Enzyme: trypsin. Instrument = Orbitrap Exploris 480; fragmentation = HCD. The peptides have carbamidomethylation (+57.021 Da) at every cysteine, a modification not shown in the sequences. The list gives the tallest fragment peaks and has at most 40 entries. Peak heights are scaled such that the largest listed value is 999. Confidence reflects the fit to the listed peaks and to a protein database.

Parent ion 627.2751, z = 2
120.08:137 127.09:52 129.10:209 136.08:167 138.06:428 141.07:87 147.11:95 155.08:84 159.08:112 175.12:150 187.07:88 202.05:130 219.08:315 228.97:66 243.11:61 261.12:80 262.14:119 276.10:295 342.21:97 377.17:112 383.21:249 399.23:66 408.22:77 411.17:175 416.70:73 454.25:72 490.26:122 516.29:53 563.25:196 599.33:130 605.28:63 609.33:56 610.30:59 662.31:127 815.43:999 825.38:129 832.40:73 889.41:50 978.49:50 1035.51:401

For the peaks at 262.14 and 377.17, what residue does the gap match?
Measured gap 115.03 versus residue mass 115.03: a match to aspartate (D).

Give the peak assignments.
y1 +K = 147.11; y2 +D = 262.14; y3 +D = 377.17; y4 +W = 563.25; y5 +V = 662.31; y6 +Y = 825.38; b2 +GE = 187.07; y1-H2O = 129.10; a2 = 159.08; imm(Y) = 136.08

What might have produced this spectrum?
GENQYVWDDK [confident, 99%]

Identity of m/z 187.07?
Identity of m/z 187.07: b2 - the first 2 residues (GE), charge 1+.

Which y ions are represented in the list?
y1, y2, y3, y4, y5 and y6.